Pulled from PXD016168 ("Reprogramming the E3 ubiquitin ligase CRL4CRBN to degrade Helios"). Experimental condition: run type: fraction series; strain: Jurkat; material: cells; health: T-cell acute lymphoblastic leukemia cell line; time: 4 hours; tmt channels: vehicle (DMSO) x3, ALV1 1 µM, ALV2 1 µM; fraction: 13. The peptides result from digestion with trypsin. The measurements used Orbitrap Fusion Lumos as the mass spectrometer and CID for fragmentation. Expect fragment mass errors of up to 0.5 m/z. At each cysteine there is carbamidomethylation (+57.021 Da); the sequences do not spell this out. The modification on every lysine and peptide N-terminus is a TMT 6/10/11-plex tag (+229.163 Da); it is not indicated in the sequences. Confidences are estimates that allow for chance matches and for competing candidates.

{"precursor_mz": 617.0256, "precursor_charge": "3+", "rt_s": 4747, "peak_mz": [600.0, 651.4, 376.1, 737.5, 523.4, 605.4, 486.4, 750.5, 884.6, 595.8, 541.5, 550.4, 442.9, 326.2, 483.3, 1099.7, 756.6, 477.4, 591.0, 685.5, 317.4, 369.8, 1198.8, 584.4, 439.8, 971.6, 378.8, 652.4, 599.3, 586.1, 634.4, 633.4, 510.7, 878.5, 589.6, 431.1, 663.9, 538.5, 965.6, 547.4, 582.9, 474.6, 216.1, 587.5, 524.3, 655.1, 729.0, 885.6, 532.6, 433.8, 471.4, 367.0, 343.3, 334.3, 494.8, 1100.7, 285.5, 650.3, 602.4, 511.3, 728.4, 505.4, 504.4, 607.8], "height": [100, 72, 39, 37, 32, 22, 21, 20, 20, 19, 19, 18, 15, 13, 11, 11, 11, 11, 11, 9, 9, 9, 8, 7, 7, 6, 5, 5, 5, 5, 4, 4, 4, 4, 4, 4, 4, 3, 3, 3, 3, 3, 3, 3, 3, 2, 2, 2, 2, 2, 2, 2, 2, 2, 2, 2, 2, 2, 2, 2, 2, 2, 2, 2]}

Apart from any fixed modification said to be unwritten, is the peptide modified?
The answer is yes: oxidation on M11.

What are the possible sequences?
LQLTAQSQVQM(ox)K
Probability: 0.99
Other contenders: -

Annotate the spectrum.
326.2 y3^2
343.3 b1
376.1 y4^2 or y1
433.8 b6-H2O^2
439.8 y5^2
442.9 b6^2
471.4 b2
477.4 b7-H2O^2
483.3 y6^2
486.4 b7^2
505.4 y2-H2O
523.4 y2
524.3 y2 iso1
541.5 b8-H2O^2
547.4 y7^2
550.4 b8^2
582.9 y8^2
584.4 b3
591.0 b9-H2O^2
600.0 b9^2
634.4 y3-NH3
651.4 y3
652.4 y3 iso1
655.1 b10-H2O^2
663.9 b10^2
685.5 b4
737.5 b11^2
750.5 y4
756.6 b5
878.5 y5
884.6 b6
885.6 b6 iso1
965.6 y6
971.6 b7
1099.7 b8
1100.7 b8 iso1
1198.8 b9

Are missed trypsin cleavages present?
No, none.

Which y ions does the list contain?
y2, y3, y4, y5, y6, y7 and y8.

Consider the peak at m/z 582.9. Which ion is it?
For m/z 582.9, the assignment is y8^2: the last 8 residues (AQSQVQMK), charge 2+.